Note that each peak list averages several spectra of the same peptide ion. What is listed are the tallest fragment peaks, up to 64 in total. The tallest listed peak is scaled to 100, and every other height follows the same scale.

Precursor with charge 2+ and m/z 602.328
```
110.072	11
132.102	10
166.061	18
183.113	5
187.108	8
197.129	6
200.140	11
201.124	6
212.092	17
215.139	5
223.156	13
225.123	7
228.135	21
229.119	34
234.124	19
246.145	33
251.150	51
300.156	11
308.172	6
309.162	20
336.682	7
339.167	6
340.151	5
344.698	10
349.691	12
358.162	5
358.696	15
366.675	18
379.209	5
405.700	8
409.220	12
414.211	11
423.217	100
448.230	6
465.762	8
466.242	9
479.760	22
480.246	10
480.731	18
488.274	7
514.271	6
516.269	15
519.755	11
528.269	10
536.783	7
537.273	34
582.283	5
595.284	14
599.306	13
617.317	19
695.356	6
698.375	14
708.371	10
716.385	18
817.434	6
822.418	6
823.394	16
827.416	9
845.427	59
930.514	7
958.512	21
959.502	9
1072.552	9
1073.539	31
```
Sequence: LHGAHTVELNL (99%)
Monoisotopic mass: 1202.6408 Da | Explained intensity: 71% | Order taken from the database: L1-H2
Fragment assignments:
```
110.072	11 imm H
132.102	10 y1
166.061	18 unknown
183.113	5 int TV-H2O
187.108	8 unknown
197.129	6 unknown
200.140	11 unknown
201.124	6 int TV
212.092	17 unknown
215.139	5 unknown
223.156	13 a2
225.123	7 unknown
228.135	21 y2-H2O
229.119	34 y2-NH3
234.124	19 unknown
246.145	33 y2
251.150	51 b2
300.156	11 b6-H2O^2
308.172	6 b3
309.162	20 b6^2
336.682	7 unknown
339.167	6 unknown
340.151	5 unknown
344.698	10 unknown
349.691	12 b7-H2O^2
358.162	5 unknown
358.696	15 b7^2
366.675	18 unknown
379.209	5 b4
405.700	8 unknown
409.220	12 int AHTV
414.211	11 b8-H2O^2
423.217	100 b8^2
448.230	6 unknown
465.762	8 unknown
466.242	9 unknown
479.760	22 b9^2
480.246	10 unknown
480.731	18 unknown
488.274	7 y4
514.271	6 unknown
516.269	15 b5
519.755	11 unknown
528.269	10 b10-NH3^2
536.783	7 b10^2
537.273	34 y10-NH3^2
582.283	5 unknown
595.284	14 unknown
599.306	13 b6-H2O
617.317	19 b6
695.356	6 unknown
698.375	14 b7-H2O
708.371	10 unknown
716.385	18 b7
817.434	6 a8
822.418	6 unknown
823.394	16 unknown
827.416	9 b8-H2O
845.427	59 b8
930.514	7 a9
958.512	21 b9
959.502	9 b9+i
1072.552	9 b10
1073.539	31 y10-NH3
```

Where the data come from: The origin of the sample is Escherichia coli. Precursor fragmentation: HCD.